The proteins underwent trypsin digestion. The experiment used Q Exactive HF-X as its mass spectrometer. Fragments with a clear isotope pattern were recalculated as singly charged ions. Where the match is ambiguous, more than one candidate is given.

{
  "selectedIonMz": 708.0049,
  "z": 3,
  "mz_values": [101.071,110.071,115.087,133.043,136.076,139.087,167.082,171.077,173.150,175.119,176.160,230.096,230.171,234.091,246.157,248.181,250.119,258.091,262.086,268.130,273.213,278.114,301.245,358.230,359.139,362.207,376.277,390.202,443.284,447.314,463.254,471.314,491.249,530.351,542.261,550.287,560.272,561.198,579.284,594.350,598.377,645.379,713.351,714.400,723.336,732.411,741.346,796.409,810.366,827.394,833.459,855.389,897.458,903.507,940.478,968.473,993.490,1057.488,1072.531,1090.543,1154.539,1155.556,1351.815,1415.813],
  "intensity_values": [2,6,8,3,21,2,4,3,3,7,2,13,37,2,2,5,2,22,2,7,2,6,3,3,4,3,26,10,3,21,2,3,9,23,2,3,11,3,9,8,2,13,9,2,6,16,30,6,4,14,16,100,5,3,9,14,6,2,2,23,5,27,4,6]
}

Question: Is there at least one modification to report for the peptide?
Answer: Yes. What should be reported: a TMT 6/10/11-plex tag on the N-terminus, carbamidomethylation on C1, carbamidomethylation on C8, oxidation on M12 and a TMT 6/10/11-plex tag on K14.

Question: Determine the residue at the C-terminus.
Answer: K, that is, lysine.

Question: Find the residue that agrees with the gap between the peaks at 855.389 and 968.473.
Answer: The gap comes to 113.084. The residue that fits is leucine or isoleucine (L/I), residue mass 113.084.

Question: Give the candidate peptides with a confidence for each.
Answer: {"[TMT6plex]-C[Carbamidomethyl]TSYNIPC[Carbamidomethyl]TSDM[Oxidation]AK[TMT6plex]": "near certain, 99%"}

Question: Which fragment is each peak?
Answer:
mz,ion
376.277,y1 +K[TMT6plex]
447.314,y2 +A
594.350,y3 +M[Oxidation]
796.409,y5 +SD
897.458,y6 +T
1057.488,y7 +C[Carbamidomethyl]
1154.539,y8 +P
390.202,b1 +[TMT6plex]-C[Carbamidomethyl]
491.249,b2 +T
741.346,b4 +SY
855.389,b5 +N
968.473,b6 +I
530.351,y3-CH4SO
645.379,y4-CH4SO
732.411,y5-CH4SO
833.459,y6-CH4SO
993.490,y7-CH4SO
1090.543,y8-CH4SO
560.272,b3-H2O
723.336,b4-H2O
362.207,a1
463.254,a2
550.287,a3
713.351,a4
827.394,a5
940.478,a6
230.096,PC[Carbamidomethyl]-CO internal
234.091,C[Carbamidomethyl]T-CO internal
250.119,YN-CO internal
258.091,PC[Carbamidomethyl] internal
262.086,C[Carbamidomethyl]T internal
278.114,YN internal
359.139,PC[Carbamidomethyl]T internal
561.198,PC[Carbamidomethyl]TSD internal
133.043,imm. C(cam)
136.076,imm. Y
230.171,tag ion

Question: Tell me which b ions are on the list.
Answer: b1, b2, b4, b5 and b6.

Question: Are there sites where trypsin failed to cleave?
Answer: Zero.